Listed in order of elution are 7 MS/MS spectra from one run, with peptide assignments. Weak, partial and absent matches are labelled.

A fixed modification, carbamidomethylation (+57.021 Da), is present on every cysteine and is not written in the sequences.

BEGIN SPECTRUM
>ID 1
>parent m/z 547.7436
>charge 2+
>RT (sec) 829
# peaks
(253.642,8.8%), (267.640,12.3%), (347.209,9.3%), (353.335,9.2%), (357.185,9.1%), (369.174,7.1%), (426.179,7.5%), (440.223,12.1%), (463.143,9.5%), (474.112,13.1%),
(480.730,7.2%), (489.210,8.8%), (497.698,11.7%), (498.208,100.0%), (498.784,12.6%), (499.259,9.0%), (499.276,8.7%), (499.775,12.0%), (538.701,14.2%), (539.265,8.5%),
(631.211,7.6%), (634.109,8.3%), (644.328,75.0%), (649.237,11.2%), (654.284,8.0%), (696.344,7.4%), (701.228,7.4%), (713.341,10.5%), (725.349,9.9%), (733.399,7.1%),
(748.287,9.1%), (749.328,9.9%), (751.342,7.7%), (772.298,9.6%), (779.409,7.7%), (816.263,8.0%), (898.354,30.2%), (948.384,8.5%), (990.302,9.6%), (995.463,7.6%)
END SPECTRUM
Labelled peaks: 644.328 y6; 898.354 y8 +SS[+79.9663]; 498.208 y9++ +P; 748.287 b7; 948.384 b9 +AE; 713.341 y7-H3PO4; 489.210 y9-H2O++; 369.174 internal PAEA
Likeliest peptide: VPSS[+79.9663]PAEAEK (90%) or VPS[+79.9663]SPAEAEK (10%)
The fragments leave the site open.
Mass error: +3.1 ppm
Organism: Homo sapiens

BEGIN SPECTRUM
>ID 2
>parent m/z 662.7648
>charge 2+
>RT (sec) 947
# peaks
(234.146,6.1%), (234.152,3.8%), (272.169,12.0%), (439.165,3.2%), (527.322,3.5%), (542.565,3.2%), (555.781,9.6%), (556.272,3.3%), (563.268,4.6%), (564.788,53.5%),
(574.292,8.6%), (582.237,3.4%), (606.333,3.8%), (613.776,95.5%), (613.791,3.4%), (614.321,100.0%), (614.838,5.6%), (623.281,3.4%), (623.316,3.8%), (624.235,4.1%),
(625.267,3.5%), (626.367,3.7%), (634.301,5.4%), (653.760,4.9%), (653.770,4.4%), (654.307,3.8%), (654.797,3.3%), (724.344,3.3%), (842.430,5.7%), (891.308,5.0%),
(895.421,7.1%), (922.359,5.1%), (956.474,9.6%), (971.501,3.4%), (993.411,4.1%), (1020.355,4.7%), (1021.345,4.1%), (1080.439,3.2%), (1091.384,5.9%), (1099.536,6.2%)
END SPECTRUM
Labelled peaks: 234.146 y2 +SK; 563.268 y5 +EEA; 634.301 y6 +A; 891.308 b7; 1020.355 b8 +E; 1091.384 b9 +A; 922.359 b8-H3PO4; 993.411 b9-H3PO4; 1080.439 b10-H3PO4; 613.776 prec-H3PO4++; 653.760 prec-H2O++
Likeliest peptide: S[+79.9663]RLSS[+79.9663]AEEASK (35%) or S[+79.9663]RLS[+79.9663]SAEEASK (35%) or SRLS[+79.9663]S[+79.9663]AEEASK (25%)
The fragments leave the site open.
Organism: Homo sapiens

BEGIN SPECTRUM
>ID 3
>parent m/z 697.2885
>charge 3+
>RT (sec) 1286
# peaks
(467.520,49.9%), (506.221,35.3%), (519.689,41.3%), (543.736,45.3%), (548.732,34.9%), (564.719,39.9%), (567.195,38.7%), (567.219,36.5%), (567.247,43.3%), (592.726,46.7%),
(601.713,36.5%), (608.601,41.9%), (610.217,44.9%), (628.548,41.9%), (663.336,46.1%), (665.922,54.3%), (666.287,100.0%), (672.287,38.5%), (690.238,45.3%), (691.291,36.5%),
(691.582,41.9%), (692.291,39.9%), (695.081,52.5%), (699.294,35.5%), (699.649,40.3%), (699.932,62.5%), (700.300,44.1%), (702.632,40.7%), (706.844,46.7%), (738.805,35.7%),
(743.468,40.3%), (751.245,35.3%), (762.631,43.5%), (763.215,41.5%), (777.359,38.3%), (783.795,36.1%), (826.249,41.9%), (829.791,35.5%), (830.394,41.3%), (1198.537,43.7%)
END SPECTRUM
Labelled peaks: 777.359 y7; 592.726 b11++; 519.689 b9-H2O++; 543.736 b11-H3PO4++; 691.291 prec-H2O+++
Likeliest peptide: KDSNELS[+79.9663]DSAGEEDSADLK (20%) or KDS[+79.9663]NELSDSAGEEDSADLK (20%) or KDSNELSDS[+79.9663]AGEEDSADLK (15%) or something else (45%)
The fragments leave the site open.

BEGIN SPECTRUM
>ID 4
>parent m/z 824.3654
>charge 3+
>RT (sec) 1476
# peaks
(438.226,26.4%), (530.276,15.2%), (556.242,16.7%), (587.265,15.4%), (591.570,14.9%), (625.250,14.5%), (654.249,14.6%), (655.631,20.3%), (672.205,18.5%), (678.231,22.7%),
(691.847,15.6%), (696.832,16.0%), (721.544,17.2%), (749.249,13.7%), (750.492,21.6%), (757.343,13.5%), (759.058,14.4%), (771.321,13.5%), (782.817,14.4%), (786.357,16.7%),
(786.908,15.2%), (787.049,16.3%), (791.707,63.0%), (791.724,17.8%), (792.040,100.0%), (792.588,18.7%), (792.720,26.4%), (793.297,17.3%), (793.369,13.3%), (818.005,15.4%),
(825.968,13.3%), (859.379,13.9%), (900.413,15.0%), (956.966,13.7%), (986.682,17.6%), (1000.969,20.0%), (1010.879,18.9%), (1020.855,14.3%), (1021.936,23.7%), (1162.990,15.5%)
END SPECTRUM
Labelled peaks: 556.242 y9++; 1021.936 y17++; 1162.990 b20++; 956.966 b17-H3PO4++; 791.707 prec-H3PO4+++; 792.040 prec-H3PO4+++ iso1
Likeliest peptide: DSLIT[+79.9663]PHVSRSSTPRES[+79.9663]PCGK (15%) or DSLIT[+79.9663]PHVSRSST[+79.9663]PRESPCGK (10%) or DSLITPHVSRSST[+79.9663]PRES[+79.9663]PCGK (5%) or something else (70%)
The fragments leave the site open.

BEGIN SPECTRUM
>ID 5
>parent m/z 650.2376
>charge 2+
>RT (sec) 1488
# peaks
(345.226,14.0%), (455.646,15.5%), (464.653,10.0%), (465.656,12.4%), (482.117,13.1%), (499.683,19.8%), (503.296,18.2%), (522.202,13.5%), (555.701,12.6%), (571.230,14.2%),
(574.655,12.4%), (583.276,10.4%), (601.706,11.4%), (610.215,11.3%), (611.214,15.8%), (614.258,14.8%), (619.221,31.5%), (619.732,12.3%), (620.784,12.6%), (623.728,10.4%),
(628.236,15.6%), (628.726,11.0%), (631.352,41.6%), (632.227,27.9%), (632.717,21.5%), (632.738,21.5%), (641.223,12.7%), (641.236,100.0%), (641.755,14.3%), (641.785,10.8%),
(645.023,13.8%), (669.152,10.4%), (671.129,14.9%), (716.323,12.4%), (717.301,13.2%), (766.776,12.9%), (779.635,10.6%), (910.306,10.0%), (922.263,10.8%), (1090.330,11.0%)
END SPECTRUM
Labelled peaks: 571.230 y5; 628.236 y6 +G; 611.214 y6-NH3; 922.263 y9-NH3; 641.223 prec-H2O++
Likeliest peptide: TTGTS[+79.9663]SGGS[+79.9663]GATR (10%) or TTGTS[+79.9663]SGGSGAT[+79.9663]R (10%) or TTGTS[+79.9663]S[+79.9663]GGSGATR (5%) or TTGTSS[+79.9663]GGS[+79.9663]GATR (5%) or something else (70%)
The fragments leave the site open.

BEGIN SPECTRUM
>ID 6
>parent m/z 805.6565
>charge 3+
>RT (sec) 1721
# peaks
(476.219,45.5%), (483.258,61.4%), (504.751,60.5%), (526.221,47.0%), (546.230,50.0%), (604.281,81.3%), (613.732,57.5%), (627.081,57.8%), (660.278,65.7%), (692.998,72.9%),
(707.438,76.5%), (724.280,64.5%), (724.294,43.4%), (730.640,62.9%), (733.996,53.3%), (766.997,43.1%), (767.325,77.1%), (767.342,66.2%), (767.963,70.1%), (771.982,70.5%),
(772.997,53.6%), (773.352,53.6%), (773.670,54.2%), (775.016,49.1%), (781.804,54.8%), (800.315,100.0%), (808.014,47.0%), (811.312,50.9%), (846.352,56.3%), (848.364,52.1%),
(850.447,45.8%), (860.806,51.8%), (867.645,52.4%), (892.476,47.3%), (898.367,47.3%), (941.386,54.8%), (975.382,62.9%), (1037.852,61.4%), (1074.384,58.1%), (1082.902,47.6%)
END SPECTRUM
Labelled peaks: 724.294 y6; 1082.902 y18++; 767.963 y19+++ +H; 504.751 b9++; 781.804 b13++; 1074.384 y18-NH3++; 772.997 prec-H3PO4+++
Likeliest peptide: LHDFLAHSSEES[+79.9663]EETSS[+79.9663]PPR (15%) or LHDFLAHSSEESEETS[+79.9663]S[+79.9663]PPR (15%) or LHDFLAHSSEESEET[+79.9663]SS[+79.9663]PPR (10%) or something else (60%)
The fragments leave the site open.

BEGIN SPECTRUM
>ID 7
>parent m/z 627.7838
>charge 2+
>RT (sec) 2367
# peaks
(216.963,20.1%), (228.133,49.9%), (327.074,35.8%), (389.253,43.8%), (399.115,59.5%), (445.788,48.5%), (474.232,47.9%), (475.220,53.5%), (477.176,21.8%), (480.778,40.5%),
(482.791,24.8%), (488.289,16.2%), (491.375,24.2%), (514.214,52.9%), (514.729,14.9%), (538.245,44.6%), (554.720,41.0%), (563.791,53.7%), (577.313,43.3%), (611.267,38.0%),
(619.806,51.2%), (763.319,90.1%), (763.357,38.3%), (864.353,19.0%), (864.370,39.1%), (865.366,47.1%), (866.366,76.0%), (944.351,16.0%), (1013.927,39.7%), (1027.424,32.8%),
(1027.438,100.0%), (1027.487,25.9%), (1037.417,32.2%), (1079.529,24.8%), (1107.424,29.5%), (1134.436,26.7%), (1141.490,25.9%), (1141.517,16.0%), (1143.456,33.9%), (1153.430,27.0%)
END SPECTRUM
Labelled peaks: 389.253 y3 +LTR; 763.319 y5 +Y[+79.9663]M; 864.370 y6 +T; 1027.438 y7 +Y; 514.214 y7++; 1141.490 y8 +N; 228.133 b2 +IN; 474.232 b4-H2O; 475.220 b4-NH3
Likeliest peptide: INYTY[+79.9663]MLTR (99%)
Mass error: +1.2 ppm
Organism: Homo sapiens

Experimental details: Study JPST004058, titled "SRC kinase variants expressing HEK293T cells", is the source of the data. Species sampled: Homo sapiens. The peptides come from proteins digested with trypsin.